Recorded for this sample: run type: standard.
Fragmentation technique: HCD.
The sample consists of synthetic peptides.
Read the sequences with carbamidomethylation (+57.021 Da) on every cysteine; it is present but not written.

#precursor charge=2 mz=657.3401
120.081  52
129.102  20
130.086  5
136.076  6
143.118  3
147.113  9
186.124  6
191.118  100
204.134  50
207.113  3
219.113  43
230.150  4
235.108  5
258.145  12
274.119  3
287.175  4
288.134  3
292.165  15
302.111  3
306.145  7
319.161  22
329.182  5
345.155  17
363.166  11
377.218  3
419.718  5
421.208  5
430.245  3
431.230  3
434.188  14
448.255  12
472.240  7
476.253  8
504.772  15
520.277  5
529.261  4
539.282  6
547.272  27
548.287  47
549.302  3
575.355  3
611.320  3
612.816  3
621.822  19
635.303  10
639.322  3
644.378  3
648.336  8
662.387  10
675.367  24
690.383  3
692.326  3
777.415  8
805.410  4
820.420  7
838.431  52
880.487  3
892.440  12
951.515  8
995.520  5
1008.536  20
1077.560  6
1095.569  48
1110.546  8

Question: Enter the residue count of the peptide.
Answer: 12 residues.

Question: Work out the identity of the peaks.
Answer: 147.113 is y1 +K | 204.134 is y2 +G | 319.161 is y3 +D | 434.188 is y4 +D | 547.272 is y5 +L | 675.367 is y6 +K | 838.431 is y7 +Y | 419.718 is y7 2+ | 951.515 is y8 +I | 1008.536 is y9 +G | 504.772 is y9 2+ | 1095.569 is y10 +S | 548.287 is y10 2+ | 621.822 is y11 2+ +F | 219.113 is b2 +AF | 306.145 is b3 +S | 363.166 is b4 +G | 476.253 is b5 +I | 880.487 is b8 +YKL | 995.520 is b9 +D | 1110.546 is b10 +D | 129.102 is y1-H2O | 130.086 is y1-NH3 | 186.124 is y2-H2O | 529.261 is y5-H2O | 329.182 is y6-H2O 2+ | 820.420 is y7-H2O | 1077.560 is y10-H2O | 539.282 is y10-H2O 2+ | 612.816 is y11-H2O 2+ | 288.134 is b3-H2O | 345.155 is b4-H2O | 191.118 is a2 | 448.255 is a5 | 648.336 is precursor-H2O 2+ | 207.113 is internal FS-CO | 235.108 is internal FS | 258.145 is internal SGI | 292.165 is internal YK | 421.208 is internal SGIY | 472.240 is internal KLDD | 520.277 is internal YKLD | 120.081 is imm(F) | 136.076 is imm(Y)

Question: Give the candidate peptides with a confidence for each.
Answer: AFSGIYKLDDGK
Est. probability: 99%

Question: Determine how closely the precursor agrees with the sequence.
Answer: Error in ppm: -0.5 (calculated m/z 657.3404).

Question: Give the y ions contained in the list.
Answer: y1, y2, y3, y4, y5, y6, y7, y8, y9, y10 and y11.